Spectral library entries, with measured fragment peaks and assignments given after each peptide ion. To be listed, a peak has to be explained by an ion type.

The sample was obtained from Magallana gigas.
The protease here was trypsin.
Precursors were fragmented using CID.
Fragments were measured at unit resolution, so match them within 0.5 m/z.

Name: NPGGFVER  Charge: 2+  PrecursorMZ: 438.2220
175.14=9% <y1>
195.12=4% <b2-NH3>
212.09=5% <b2>
251.21=2% <b3-H2O>
304.22=3% <y2>
381.37=36% <y7++>
403.29=7% <y3>
404.17=1% <y3 iso1>
429.54=100% <precursor-H2O++>
550.43=3% <y4>
607.36=9% <y5>
608.46=2% <y5 iso1>
664.41=13% <y6>
665.47=3% <y6 iso1>
701.42=2% <b7>
Confidence: very high

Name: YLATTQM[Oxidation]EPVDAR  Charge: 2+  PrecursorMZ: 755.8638
246.24=34% <y2>
249.29=14% <a2>
277.16=17% <b2>
348.29=11% <b3>
361.24=23% <y3>
431.20=5% <b4-H2O>
449.28=8% <b4>
531.85=10% <y9++>
550.38=5% <b5>
557.42=100% <y5>
558.49=10% <y5 iso1>
582.39=28% <y10++>
617.94=78% <y11++>
660.34=11% <b6-H2O>
674.36=5% <y12++>
678.30=12% <b6>
686.41=52% <y6>
687.55=7% <y6 iso1>
747.00=85% <precursor-H2O++>
807.34=10% <b7-H2O>
825.36=15% <b7>
833.42=60% <y7>
834.55=8% <y7 iso1>
936.41=22% <b8-H2O>
943.45=8% <y8-H2O>
954.39=40% <b8>
961.52=51% <y8>
962.59=8% <y8 iso1>
1062.48=76% <y9>
1063.59=11% <y9 iso1>
1132.46=8% <b10-H2O>
1150.48=18% <b10>
1151.42=5% <b10 iso1>
1163.52=68% <y10>
1164.63=14% <y10 iso1>
1234.57=32% <y11>
1235.55=8% <y11 iso1>
1247.54=13% <b11-H2O>
1265.47=53% <b11>
1266.56=11% <b11 iso1>
1336.45=14% <b12>
Confidence: very high

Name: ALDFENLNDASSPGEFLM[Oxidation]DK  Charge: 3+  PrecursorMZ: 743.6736
409.26=8% <y3>
476.91=100% <y8++>
520.51=36% <y9++>
552.39=15% <b10++>
563.77=11% <y10++>
630.20=32% <b12-H2O++>
669.24=20% <y5>
678.89=15% <b13-H2O++>
690.39=8% <b6>
803.24=10% <b7>
855.35=16% <y7>
952.42=78% <y8>
953.48=28% <y8 iso1>
1032.46=11% <b9>
1039.53=12% <y9>
1040.47=8% <y9 iso1>
1103.37=12% <b10>
1104.41=8% <b10 iso1>
1190.41=9% <b11>
1277.42=16% <b12>
1278.52=12% <b12 iso1>
Confidence: very high

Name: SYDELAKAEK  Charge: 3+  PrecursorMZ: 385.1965
223.13=25% <a2>
251.08=7% <b2>
452.37=100% <y8++>
504.28=2% <b9++>
533.92=12% <y9++>
Confidence: very high